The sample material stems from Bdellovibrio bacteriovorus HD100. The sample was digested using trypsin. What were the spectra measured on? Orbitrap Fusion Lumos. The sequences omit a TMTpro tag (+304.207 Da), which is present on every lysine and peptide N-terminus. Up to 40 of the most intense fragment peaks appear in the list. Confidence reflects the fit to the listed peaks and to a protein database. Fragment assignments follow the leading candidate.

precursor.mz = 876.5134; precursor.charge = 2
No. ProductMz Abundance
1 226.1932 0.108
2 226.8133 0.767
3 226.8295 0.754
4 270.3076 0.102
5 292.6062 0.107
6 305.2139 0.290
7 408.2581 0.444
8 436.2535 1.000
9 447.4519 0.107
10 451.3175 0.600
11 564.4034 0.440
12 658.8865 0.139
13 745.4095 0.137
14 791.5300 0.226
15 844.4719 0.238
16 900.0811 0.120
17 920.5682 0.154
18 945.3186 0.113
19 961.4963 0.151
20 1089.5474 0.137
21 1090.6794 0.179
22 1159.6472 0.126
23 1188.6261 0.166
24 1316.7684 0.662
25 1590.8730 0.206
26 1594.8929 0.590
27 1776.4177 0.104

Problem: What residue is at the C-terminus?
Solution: Lysine, symbol K.

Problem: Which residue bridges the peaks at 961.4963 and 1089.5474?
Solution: Between the peaks lies a gap of 128.0511, matching glutamine (Q), for which the residue mass is 128.0586.

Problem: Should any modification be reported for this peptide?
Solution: No, none to report.

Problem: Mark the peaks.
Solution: cleaved tag = 305.2139 | a1 = 408.2581 | b1 = 436.2535 | y1 = 451.3175 | y2 = 564.4034 | y9(2+) = 658.8865 | y4 = 791.5300 | y5 = 920.5682 | b6 = 961.4963 | b7 = 1089.5474 | y7 = 1090.6794 | b8 = 1188.6261 | y9 = 1316.7684

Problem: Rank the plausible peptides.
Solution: MPEGLEQVLK
Confidence: 99%

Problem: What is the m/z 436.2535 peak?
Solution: m/z 436.2535 is identified as b1, representing the first residue (M), charge 1+.

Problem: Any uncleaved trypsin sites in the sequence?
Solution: Zero.

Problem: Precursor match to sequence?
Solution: The m/z should be 876.5147 in theory, so the error is -1.5 ppm.